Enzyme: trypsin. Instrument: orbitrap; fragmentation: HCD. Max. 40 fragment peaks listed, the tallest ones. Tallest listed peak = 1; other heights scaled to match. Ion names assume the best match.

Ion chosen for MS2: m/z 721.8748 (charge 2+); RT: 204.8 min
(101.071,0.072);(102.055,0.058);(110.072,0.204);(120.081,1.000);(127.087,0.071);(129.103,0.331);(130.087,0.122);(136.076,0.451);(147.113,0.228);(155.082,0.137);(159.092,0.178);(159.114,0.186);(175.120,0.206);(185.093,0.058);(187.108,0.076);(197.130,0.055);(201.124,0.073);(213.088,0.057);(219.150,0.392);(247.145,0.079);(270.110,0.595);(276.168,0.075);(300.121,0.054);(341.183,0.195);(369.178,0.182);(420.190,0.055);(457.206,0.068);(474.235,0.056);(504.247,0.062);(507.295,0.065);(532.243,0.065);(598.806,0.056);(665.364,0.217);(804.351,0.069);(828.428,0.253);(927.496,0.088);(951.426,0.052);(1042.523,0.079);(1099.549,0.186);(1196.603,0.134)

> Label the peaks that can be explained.
- immonium F, 120.081
- int. PGD, 270.110
- immonium Y, 136.076
- a2+, 219.150
- y1-H2O+, 129.103
- y7+, 828.428
- y1+, 147.113
- y6+, 665.364
- y10+, 1099.549
- int. PGDV, 369.178
- int. PG, 155.082
- y11+, 1196.603
- y1-NH3+, 130.087
- y8+, 927.496
- b2+, 247.145
- y9+, 1042.523
- int. PG-CO, 127.087
- y4+, 507.295
- int. PGDVY, 532.243
- y11++, 598.806
- int. GTNF, 420.190

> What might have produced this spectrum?
VFPGDVYGTNFVK (0.99)

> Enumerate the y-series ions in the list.
y1, y4, y6, y7, y8, y9, y10 and y11.

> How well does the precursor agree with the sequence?
Theoretical m/z = 721.8694, thus error = +7.5 ppm.

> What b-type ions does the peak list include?
b2.